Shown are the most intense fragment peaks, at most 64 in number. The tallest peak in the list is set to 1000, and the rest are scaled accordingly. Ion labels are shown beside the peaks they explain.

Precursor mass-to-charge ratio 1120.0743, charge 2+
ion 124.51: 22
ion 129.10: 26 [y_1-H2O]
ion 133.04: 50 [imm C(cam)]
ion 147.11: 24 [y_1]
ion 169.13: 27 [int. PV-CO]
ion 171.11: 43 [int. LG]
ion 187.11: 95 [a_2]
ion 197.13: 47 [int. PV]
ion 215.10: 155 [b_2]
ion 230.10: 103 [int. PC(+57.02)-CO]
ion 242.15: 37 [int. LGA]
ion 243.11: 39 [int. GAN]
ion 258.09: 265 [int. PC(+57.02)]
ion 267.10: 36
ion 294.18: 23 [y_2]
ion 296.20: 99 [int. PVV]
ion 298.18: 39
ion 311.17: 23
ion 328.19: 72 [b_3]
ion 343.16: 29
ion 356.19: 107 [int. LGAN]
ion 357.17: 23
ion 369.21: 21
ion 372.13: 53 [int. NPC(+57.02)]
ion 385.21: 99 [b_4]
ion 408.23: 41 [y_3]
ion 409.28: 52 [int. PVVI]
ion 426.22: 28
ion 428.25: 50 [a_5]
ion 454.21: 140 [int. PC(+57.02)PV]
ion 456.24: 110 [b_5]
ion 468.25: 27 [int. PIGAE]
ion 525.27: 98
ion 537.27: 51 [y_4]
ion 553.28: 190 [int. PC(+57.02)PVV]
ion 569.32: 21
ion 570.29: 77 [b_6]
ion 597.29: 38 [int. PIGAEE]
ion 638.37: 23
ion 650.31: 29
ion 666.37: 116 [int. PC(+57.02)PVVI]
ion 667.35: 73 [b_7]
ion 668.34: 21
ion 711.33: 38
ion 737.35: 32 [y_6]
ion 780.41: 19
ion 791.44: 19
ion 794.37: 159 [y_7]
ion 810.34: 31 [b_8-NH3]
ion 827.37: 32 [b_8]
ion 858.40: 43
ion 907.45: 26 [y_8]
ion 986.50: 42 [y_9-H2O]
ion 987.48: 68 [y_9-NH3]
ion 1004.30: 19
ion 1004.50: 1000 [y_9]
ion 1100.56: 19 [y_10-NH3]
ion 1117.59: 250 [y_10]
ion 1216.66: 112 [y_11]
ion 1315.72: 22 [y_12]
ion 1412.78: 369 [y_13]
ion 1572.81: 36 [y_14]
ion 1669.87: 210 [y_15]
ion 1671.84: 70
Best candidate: DVLGANPC(+57.02)PVVIPIGAEENFK
P(correct): 0.99
Close rivals: none
Mods: carbamidomethylation on C8; Theoretical neutral mass: 2238.1355 Da; Mass error: -0.6 ppm; Cleavages seen: 18 of 20; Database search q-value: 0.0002

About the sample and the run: The enzyme used for digestion was trypsin. Note that the data were acquired on Q Exactive HF with HCD fragmentation.